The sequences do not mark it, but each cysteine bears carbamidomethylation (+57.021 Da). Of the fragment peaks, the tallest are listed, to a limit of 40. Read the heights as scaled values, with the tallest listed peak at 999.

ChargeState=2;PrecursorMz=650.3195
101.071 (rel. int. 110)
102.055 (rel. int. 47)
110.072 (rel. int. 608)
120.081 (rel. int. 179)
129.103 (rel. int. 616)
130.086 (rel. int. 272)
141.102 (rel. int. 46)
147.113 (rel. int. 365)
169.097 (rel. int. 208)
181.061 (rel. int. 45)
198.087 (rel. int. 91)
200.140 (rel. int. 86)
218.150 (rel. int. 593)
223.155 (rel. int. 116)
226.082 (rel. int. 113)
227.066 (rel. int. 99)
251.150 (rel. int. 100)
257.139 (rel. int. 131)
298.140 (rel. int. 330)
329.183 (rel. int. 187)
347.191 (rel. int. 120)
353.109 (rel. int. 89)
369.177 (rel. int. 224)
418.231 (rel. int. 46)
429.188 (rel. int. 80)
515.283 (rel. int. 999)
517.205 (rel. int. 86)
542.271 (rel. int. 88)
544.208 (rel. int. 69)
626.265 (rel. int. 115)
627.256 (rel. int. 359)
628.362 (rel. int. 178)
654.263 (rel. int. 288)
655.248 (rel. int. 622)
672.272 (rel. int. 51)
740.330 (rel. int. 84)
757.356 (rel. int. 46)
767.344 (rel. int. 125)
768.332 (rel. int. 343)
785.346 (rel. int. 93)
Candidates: {"QDGSFHIPAEAK": 0.99}
Modifications: none; Chemical formula: C57H86N16O19; Theoretical neutral mass: 1298.6255 Da; Bonds covered: 6 of 11; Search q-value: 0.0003; Taxon: Neurospora crassa; Order not shown by the fragments: Q1-H6
Annotation: 147.113 (y1); 218.150 (y2); 347.191 (y3); 418.231 (y4); 515.283 (y5); 628.362 (y6); 672.272 (b6); 785.346 (b7); 129.103 (y1-18); 130.086 (y1-17); 200.140 (y2-18); 329.183 (y3-18); 226.082 (b2-18); 227.066 (b2-17); 517.205 (b5-18); 654.263 (b6-18); 655.248 (b6-17); 767.344 (b7-18); 768.332 (b7-17); 101.071 (a1); 141.102 (int(PA-28)); 169.097 (int(PA)); 223.155 (int(HI-28)); 251.150 (int(HI)); 298.140 (int(PAE)); 369.177 (int(PAEA)); 429.188 (int(GSFH)); 102.055 (imm(E)); 110.072 (imm(H)); 120.081 (imm(F))

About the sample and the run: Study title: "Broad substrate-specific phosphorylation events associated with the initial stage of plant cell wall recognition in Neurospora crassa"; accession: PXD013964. Species: Neurospora crassa. The sample: strain: FGSC 2489; genotype: wild type; medium: Vogel's salts, pre-grown on 2% sucrose; treatment: D-galacturonic acid + L-rhamnose; dose: 1 mM each; time: 2 minute. enzyme=trypsin. Source instrument: Q Exactive.